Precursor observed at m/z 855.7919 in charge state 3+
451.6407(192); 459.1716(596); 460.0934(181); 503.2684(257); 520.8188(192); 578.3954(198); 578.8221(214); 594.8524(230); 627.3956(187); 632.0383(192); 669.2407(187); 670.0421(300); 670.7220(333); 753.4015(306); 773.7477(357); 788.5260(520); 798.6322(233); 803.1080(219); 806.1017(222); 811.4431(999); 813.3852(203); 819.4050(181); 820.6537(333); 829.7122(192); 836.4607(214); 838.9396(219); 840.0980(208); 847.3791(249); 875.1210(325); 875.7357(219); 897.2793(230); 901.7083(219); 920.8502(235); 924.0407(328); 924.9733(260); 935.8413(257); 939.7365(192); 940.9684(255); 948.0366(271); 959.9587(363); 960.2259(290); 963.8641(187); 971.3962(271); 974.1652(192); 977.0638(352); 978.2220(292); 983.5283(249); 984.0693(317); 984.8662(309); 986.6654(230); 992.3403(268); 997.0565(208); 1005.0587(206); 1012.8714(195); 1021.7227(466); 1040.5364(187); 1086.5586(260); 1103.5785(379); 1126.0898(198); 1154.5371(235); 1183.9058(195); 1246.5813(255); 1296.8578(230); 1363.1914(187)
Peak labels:
b4 459.1716
b20^2 1103.5785
b17^2 924.9733
Best candidate: [+42.0106]-TEADVNPKAYPLADAHLTKKLLD
Assignment confidence: low
Runners-up: MYRSTKGASKARRDQINAEIRN (very low)
The fragments do not clearly separate these candidates.

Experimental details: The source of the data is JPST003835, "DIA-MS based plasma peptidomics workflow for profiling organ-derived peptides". Taxonomy: Mus musculus. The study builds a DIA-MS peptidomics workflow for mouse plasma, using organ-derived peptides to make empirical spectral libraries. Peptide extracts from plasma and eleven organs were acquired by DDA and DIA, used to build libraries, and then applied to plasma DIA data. Measurement was carried out with no protease digestion. MS instrument: timsTOF HT.